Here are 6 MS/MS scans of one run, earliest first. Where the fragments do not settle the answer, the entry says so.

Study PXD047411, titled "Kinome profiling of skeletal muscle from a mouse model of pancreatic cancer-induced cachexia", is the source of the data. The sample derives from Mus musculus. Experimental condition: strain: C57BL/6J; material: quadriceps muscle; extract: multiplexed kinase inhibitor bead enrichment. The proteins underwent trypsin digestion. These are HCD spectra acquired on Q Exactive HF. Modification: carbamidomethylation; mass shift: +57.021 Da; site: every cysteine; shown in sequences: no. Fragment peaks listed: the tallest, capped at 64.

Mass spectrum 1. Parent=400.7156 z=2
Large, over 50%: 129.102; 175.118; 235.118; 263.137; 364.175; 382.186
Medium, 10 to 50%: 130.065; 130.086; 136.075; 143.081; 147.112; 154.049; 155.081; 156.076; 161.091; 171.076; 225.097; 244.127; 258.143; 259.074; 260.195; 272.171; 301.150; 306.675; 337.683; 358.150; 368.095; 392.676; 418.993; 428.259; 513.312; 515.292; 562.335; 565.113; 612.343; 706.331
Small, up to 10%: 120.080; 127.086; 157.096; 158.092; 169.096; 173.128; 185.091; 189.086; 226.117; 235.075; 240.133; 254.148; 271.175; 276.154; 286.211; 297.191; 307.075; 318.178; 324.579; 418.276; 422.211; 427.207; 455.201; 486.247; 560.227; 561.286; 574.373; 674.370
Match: no confident match

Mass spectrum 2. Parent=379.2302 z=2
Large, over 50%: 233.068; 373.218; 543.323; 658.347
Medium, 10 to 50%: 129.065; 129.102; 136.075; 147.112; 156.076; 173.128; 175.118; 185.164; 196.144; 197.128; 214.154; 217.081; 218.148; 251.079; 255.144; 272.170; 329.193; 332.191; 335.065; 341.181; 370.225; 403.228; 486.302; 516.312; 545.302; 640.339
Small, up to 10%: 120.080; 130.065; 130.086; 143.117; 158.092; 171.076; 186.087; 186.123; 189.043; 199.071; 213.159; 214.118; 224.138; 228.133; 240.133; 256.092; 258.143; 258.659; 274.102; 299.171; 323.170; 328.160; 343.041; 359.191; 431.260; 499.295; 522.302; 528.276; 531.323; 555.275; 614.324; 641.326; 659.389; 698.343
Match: VINVNAK - 0.80
Fragment ions:
y1: 147.112
y2: 218.148
y3: 332.191
y4: 431.260
y5: 545.302
b2: 213.159
y1-H2O: 129.102
y1-NH3: 130.086
y5-NH3: 528.276
b5-H2O: 522.302
a2: 185.164
parent-H2O 2+: 370.225

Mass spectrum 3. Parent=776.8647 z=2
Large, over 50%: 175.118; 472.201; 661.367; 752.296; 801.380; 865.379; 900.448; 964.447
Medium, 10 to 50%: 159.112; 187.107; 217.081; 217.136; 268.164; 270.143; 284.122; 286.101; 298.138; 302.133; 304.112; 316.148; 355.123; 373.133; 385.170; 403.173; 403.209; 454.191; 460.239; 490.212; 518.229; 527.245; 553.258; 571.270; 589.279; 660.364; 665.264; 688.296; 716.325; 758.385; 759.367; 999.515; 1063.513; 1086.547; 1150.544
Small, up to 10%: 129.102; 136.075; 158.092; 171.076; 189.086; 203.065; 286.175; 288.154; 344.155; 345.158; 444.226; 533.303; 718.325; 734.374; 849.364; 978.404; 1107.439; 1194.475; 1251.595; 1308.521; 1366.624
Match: RMSDVCSSPSAISR - 0.60
Fragment ions:
y1: 175.118
y5: 533.303
y9: 964.447
y10: 1063.513
b2: 288.154
b4: 490.212
b5: 589.279
b10: 1107.439
y1-NH3: 158.092
b2-H2O: 270.143
b4-H2O: 472.201
b5-H2O: 571.270
internal SDV-H2O: 284.122
internal SDV: 302.133

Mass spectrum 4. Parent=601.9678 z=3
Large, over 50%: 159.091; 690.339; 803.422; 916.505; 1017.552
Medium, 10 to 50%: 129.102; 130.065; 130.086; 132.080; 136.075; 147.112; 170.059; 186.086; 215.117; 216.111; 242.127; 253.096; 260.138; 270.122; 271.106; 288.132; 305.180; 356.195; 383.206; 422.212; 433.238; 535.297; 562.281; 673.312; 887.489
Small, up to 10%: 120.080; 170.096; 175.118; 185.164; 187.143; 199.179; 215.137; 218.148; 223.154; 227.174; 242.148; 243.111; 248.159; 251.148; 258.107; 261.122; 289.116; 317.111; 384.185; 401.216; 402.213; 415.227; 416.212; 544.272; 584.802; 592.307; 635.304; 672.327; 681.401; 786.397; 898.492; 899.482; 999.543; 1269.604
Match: ANVHIPNDMMNHVLAK - 0.90
Theoretical neutral mass: 1802.8920 Da | Matched intensity: 10% | Taxon: Mus musculus
Fragment ions:
y1: 147.112
y2: 218.148
y6: 681.401
y11: 1269.604
y11 2+: 635.304
b2: 186.086
b4: 422.212
b5: 535.297
y1-H2O: 129.102
y1-NH3: 130.086

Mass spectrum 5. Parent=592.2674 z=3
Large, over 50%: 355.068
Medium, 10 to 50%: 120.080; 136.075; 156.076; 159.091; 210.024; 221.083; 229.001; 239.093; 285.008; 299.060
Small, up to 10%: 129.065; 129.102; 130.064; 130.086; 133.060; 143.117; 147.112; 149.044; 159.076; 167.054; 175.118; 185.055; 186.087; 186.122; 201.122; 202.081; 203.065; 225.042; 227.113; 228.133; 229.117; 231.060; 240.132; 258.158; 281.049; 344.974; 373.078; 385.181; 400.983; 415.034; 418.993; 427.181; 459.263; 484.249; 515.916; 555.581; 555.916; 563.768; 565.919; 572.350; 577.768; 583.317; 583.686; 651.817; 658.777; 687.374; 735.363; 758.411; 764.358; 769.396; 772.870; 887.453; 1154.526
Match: unassigned

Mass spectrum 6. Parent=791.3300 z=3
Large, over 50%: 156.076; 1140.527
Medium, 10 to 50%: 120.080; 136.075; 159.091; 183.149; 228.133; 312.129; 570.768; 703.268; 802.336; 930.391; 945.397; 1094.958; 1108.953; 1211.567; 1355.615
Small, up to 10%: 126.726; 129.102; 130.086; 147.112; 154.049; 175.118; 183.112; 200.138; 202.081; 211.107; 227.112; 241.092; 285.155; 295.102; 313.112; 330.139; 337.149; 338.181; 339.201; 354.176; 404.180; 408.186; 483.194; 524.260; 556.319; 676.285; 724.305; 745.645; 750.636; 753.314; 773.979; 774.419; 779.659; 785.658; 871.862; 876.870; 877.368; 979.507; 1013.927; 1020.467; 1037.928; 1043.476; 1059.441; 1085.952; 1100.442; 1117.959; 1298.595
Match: none found